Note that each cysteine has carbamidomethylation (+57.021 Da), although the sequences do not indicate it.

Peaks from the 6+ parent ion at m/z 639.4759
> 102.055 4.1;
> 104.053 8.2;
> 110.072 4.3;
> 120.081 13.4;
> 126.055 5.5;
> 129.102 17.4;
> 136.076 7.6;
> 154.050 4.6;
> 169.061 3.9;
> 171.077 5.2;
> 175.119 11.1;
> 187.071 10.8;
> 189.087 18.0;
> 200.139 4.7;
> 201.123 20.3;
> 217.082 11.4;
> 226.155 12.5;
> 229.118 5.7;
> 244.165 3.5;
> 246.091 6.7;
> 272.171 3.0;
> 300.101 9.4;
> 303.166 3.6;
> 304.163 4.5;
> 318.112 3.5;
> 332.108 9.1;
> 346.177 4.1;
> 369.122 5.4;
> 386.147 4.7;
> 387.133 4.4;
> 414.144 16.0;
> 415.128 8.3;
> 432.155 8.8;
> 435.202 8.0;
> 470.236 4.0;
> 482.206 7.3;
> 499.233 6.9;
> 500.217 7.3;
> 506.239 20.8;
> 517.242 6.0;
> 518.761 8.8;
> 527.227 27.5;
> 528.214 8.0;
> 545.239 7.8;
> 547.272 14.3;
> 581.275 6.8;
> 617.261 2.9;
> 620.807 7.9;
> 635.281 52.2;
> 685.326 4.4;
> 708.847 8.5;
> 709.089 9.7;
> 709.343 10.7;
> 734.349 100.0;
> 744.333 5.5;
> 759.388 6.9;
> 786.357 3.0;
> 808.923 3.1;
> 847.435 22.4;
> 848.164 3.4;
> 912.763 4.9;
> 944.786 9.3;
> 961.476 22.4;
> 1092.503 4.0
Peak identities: 175.119 (y1 +R), 470.236 (y8++), 518.761 (y9++ +P), 346.177 (y9+++), 547.272 (y10++ +G), 620.807 (y11++ +F), 685.326 (y12++ +E), 786.357 (y14++ +SD), 944.786 (y26+++), 217.082 (b2 +SE), 332.108 (b3 +D), 189.087 (a2), 102.055 (immonium E), 110.072 (immonium H), 120.081 (immonium F), 136.076 (immonium Y)
Assignment: SEDLSSGVPKPPAASILHSHSYSDEFGPSGTDFTRR
Confidence: 0.90
PTMs: none
Chemical formula: C166H251N47O58
Backbone bonds with an ion: 10 of 35
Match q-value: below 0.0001
Source protein: Ras/Rap GTPase-activating protein SynGAP (Syngap1, F6SEU4)
Position in protein: 985-1020
Taxon: Mus musculus
Order taken from the database: S1-E2, L4-K10, P11-Y22, S23-D24, S29-R35
Probably mixed in: EGMNIVEAMER, 2+, precursor 639.79. Ions: 187.071 (b2), 304.163 (y2), 318.112 (b3), 432.155 (b4), 435.202 (y3), 506.239 (y4), 545.239 (b5), 635.281 (y5), 734.349 (y6), 847.435 (y7), 961.476 (y8)

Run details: The sample was prepared from Mus musculus. Peptides were produced with trypsin as the protease.